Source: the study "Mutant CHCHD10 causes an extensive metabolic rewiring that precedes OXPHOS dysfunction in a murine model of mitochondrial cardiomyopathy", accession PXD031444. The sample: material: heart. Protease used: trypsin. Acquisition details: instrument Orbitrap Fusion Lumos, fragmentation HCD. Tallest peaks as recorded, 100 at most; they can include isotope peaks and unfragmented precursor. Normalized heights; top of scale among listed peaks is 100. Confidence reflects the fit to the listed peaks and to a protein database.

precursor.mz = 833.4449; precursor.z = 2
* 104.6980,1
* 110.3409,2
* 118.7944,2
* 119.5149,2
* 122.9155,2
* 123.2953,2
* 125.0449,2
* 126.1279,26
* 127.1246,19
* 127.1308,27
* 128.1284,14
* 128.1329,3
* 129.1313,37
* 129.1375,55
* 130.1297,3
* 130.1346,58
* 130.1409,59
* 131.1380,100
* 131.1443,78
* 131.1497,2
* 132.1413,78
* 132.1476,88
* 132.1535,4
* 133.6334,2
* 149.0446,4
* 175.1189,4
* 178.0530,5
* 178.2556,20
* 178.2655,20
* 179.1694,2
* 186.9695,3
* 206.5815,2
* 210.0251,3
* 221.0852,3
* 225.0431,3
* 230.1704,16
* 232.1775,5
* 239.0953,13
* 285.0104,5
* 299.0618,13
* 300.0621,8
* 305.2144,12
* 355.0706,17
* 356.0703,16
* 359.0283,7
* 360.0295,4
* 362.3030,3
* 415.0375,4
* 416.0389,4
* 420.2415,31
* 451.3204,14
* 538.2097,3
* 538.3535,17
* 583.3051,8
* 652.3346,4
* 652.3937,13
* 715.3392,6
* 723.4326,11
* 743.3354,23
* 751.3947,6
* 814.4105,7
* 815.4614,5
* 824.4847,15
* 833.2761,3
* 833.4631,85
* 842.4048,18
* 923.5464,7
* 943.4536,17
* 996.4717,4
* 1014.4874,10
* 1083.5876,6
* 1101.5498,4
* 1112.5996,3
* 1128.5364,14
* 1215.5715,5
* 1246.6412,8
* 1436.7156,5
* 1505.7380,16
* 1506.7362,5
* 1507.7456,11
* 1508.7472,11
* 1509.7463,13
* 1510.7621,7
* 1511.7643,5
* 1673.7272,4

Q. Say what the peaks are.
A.
451.3204 → y1+
538.3535 → y2+
652.3937 → y3+
723.4326 → y4+
824.4847 → y5+
923.5464 → y6+
1083.5876 → y7+
1246.6412 → y8+
420.2415 → b1+
583.3051 → b2+
743.3354 → b3+
842.4048 → b4+
943.4536 → b5+
1014.4874 → b6+
1128.5364 → b7+
1215.5715 → b8+
996.4717 → b6-H2O+
715.3392 → a3+
814.4105 → a4+
305.2144 → tag ion
126.1279 → reporter ion
127.1246 → reporter ion
127.1308 → reporter ion
128.1284 → reporter ion
128.1329 → reporter ion
129.1313 → reporter ion
129.1375 → reporter ion
130.1297 → reporter ion
130.1346 → reporter ion
130.1409 → reporter ion
131.1380 → reporter ion
131.1443 → reporter ion
131.1497 → reporter ion
132.1413 → reporter ion
132.1476 → reporter ion
132.1535 → reporter ion

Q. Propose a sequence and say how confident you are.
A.
- [+304.2071]-DYC[+57.0215]VTANSK[+304.2071]	99%

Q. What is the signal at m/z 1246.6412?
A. The m/z 1246.6412 peak is y8+, meaning the last 8 residues (YCVTANSK), charge 1+.